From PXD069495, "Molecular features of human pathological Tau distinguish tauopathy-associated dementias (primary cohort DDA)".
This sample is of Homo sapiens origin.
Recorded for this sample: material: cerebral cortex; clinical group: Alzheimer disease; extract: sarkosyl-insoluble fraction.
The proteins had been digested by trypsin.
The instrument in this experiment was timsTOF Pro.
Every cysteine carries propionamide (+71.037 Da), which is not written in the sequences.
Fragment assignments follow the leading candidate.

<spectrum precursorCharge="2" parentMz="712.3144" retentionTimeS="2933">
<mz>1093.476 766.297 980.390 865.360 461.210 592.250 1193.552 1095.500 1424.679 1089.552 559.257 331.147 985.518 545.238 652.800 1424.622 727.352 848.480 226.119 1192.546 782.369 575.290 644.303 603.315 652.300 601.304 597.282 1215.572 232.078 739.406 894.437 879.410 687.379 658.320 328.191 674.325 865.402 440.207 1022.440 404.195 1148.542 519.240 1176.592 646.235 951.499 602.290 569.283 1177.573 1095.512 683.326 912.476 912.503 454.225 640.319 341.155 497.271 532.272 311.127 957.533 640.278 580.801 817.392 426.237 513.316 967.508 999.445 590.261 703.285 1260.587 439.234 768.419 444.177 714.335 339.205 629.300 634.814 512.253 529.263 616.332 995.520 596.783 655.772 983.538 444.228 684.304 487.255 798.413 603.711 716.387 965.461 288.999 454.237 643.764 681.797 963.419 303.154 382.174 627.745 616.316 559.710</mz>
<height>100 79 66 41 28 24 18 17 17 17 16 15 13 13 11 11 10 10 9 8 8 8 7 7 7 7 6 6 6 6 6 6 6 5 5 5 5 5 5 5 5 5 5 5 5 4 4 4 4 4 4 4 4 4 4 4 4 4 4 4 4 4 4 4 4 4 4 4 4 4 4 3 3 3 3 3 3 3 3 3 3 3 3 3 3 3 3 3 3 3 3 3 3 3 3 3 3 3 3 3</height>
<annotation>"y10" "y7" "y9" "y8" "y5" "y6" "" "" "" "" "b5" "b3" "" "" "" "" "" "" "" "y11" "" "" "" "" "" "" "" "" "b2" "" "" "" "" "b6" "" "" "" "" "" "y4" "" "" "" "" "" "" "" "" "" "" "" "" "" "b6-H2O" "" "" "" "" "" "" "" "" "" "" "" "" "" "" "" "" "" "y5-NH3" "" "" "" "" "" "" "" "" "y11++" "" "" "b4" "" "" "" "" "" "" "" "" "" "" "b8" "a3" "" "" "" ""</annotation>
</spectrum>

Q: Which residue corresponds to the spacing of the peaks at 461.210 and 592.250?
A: Difference 131.040, in line with methionine (M) (residue mass 131.040).

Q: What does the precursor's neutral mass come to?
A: Using (m/z − 1.00728) × 2, the mass is 1422.614 Da.

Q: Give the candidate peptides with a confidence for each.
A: GCVLDVCMGGGDR [0.99]

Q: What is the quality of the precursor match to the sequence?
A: Since the calculated m/z is 712.3100, the error works out to +6.2 ppm.

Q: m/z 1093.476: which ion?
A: The signal at m/z 1093.476 corresponds to y10, namely the last 10 residues (LDVCMGGGDR), charge 1+.